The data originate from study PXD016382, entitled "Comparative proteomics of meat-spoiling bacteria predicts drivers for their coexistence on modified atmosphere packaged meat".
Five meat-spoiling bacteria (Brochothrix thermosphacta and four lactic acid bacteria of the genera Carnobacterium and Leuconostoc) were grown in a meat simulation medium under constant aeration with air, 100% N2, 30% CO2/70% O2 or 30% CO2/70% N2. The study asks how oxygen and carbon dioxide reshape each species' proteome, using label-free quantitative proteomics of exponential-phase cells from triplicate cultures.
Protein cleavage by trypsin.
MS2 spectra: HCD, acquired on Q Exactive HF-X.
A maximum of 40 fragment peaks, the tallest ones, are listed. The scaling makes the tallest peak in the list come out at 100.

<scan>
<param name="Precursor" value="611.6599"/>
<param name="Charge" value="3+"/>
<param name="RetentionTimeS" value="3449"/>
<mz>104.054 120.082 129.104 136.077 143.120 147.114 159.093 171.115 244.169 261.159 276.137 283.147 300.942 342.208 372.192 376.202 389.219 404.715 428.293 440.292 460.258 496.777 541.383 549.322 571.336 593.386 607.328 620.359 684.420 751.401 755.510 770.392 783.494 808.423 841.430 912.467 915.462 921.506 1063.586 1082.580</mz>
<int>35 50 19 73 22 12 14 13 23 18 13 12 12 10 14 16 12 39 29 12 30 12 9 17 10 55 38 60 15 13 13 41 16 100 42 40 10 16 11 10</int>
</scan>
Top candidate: HAIGLGAMGLAAYFAQNK (very high, 99%)
Calculated monoisotopic mass: 1831.9403 Da | Precursor error: +9.6 ppm | Intensity explained: 75% | Backbone bonds with an ion: 12 of 17 | Observed mass: 1831.958 Da
Assigned peaks: [(808.423, "b9"), (136.077, "imm(Y)"), (620.359, "b7"), (120.082, "imm(F)"), (841.430, "y7"), (770.392, "y6"), (912.467, "y8"), (404.715, "b9^2"), (607.328, "y5"), (104.054, "imm(M)"), (460.258, "y4"), (143.120, "int. IG-28"), (129.104, "y1-18"), (261.159, "y2"), (549.322, "b6"), (921.506, "b10"), (376.202, "b8^2"), (372.192, "y3-17"), (751.401, "b8"), (171.115, "int. IG"), (147.114, "y1"), (496.777, "b11^2"), (389.219, "y3"), (1063.586, "b12"), (1082.580, "y10")]
Likely interfering peptide: GAFYVLMPVPK (2+, m/z 611.35): y2 244.169, b3 276.137, y4 440.292, y5 571.336, y6 684.420, y7 783.494